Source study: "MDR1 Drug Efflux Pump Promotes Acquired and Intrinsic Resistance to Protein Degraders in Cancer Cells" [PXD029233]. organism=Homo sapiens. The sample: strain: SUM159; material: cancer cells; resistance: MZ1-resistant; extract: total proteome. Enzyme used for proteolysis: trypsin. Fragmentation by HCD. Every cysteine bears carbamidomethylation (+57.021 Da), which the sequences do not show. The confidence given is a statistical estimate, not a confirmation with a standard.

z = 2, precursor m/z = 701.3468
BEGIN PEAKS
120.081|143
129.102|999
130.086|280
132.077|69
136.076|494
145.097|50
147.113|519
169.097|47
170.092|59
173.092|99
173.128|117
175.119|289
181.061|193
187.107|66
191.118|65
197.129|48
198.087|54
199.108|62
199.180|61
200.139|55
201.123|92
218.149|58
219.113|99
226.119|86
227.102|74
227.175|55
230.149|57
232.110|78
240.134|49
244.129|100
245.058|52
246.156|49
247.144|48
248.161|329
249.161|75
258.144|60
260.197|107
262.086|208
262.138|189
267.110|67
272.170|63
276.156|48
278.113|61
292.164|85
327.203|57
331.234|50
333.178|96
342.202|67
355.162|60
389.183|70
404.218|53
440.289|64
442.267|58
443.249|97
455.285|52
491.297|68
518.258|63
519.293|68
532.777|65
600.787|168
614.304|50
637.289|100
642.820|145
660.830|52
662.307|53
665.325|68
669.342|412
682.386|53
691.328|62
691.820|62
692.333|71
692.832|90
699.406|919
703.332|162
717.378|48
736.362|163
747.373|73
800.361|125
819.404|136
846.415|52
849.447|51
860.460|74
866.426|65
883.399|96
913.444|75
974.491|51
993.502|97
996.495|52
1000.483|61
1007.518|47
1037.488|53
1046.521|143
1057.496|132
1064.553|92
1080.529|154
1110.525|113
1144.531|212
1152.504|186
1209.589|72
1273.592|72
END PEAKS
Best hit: KYNIM(ox)AFNAADK
Estimated confidence: very high, 99%
Next best: none in contention
Modified residues: oxidation on M5; Chemical formula: C62H96N16O19S; Calculated monoisotopic mass: 1400.6758 Da; Share of listed intensity explained: 40%; Bond coverage: 11 of 11; Precursor neutral mass: 1400.679 Da; Order not shown by the fragments: none
Peak annotations: y1-H2O 129.102 | y1 147.113 | immonium Y 136.076 | p-CH4SO²⁺ 669.342 | y1-NH3 130.086 | y2 262.138 | y7 736.362 | y10-CH4SO 1046.521 | immonium F 120.081 | y8-CH4SO 819.404 | y10 1110.525 | y2-H2O 244.129 | y8 883.399 | y3 333.178 | p-NH3²⁺ 692.832 | b2 292.164 | y11-CH4SO 1209.589 | y11 1273.592 | p-H2O²⁺ 692.333 | b3-NH3 389.183 | b4 519.293 | a4 491.297 | y6 665.325 | b7-H2O 866.426 | y5 518.258 | y4 404.218 | y9 996.495